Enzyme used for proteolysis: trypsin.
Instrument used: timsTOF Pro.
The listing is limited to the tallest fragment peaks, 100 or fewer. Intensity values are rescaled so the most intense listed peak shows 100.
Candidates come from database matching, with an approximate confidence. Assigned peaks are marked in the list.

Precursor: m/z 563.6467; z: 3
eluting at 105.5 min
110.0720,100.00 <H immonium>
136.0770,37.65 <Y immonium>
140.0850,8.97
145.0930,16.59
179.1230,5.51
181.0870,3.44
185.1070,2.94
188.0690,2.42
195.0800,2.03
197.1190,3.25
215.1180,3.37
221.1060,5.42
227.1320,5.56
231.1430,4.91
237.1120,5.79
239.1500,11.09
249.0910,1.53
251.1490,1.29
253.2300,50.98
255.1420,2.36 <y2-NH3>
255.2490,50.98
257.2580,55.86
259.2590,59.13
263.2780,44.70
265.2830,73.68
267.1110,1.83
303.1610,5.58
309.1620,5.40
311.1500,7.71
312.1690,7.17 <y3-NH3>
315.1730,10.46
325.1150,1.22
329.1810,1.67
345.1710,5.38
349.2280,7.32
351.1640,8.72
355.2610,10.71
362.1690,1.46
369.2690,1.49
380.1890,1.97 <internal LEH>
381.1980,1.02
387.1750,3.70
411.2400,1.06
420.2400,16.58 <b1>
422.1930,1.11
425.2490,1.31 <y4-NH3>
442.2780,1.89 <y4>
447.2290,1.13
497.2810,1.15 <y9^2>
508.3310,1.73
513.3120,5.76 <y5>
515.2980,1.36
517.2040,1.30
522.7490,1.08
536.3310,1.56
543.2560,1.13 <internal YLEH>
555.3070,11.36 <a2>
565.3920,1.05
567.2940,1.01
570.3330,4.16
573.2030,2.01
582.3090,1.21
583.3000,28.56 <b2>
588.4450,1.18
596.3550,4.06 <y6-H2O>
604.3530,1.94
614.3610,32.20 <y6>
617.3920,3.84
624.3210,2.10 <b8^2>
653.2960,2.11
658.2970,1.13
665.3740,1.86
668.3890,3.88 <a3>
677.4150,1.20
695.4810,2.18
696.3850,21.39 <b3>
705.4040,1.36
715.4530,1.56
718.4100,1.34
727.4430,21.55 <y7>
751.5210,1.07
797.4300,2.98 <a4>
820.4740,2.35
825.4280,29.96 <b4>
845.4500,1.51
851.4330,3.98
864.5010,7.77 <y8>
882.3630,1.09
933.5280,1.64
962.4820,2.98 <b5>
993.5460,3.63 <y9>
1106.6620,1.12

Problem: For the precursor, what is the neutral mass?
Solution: 1687.918 Da, found by subtracting 1.00728 from the m/z and multiplying the difference by 3.

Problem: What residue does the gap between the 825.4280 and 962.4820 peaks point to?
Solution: The match is histidine (H): gap 137.0540, residue mass 137.0589.

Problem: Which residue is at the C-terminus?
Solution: R (arginine).

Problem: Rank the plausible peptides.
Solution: (tmtpro)-DYLEHITAIGPR [0.99]

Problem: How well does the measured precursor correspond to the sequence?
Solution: Error -2.1 ppm vs. calculated m/z 563.6479.

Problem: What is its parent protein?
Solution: Endoplasmic reticulum metallopeptidase 1 (H671_3g11312, A0A061I5Q7), residues 137 to 148; it is shared, with other genes numbering 2.